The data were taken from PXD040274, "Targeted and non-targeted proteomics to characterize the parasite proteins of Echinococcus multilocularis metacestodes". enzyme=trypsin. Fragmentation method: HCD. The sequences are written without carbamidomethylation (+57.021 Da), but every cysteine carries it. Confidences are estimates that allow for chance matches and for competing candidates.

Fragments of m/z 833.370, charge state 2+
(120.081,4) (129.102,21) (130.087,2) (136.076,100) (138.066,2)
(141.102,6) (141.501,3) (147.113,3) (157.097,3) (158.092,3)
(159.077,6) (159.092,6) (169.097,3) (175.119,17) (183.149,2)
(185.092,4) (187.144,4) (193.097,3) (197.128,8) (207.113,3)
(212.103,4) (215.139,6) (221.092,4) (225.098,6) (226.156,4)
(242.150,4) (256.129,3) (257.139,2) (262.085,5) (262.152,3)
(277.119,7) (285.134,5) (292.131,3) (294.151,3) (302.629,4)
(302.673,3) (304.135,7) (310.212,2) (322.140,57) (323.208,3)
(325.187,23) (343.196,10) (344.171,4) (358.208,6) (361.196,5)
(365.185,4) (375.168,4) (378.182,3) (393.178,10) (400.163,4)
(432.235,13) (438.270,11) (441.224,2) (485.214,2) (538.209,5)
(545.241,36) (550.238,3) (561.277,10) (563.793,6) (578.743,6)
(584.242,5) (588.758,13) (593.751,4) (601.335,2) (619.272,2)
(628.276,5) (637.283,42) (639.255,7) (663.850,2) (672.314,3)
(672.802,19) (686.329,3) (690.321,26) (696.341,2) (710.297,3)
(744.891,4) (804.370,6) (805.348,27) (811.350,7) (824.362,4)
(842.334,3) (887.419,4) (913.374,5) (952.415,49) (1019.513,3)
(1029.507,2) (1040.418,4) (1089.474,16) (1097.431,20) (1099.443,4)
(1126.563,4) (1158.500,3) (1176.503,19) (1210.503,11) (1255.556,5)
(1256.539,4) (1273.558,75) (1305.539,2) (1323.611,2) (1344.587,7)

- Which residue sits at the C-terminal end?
  The residue is arginine (R).

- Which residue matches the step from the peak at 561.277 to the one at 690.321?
  The match is glutamate (E): gap 129.044, residue mass 129.043.

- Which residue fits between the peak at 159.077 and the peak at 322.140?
  The spacing of 163.063 matches tyrosine (Y), whose residue mass is 163.063.

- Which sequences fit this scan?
  TGYAPSHFDEEAWR (99%)

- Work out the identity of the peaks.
    175.119 y1
  361.196 y2
  432.235 y3
  561.277 y4
  690.321 y5
  805.348 y6
  952.415 y7
  1089.474 y8
  545.241 y8 2+
  1176.503 y9
  588.758 y9 2+
  1273.558 y10
  637.283 y10 2+
  1344.587 y11
  672.802 y11 2+
  159.077 b2
  322.140 b3
  393.178 b4
  1305.539 b12
  158.092 y1-NH3
  344.171 y2-NH3
  672.314 y5-H2O
  1158.500 y9-H2O
  1255.556 y10-H2O
  1256.539 y10-NH3
  628.276 y10-H2O 2+
  375.168 b4-H2O
  824.362 parent-H2O 2+
  141.102 internal-AP-CO
  157.097 internal-PS-CO
  169.097 internal-AP
  185.092 internal-PS
  193.097 internal-GY-CO
  221.092 internal-GY
  225.098 internal-SH
  256.129 internal-APS
  257.139 internal-HF-CO
  285.134 internal-HF
  292.131 internal-GYA
  400.163 internal-HFD
  584.242 internal-PSHFD
  120.081 imm(F)
  136.076 imm(Y)
  159.092 imm(W)
Another precursor seems to contribute: GAITIIGGGDTATCCAK [z=2] - y1 147.113, b3 242.150, b4 343.196, y3 378.182, y4 538.209, y5 639.255, y6 710.297, y10 1040.418, y11 1097.431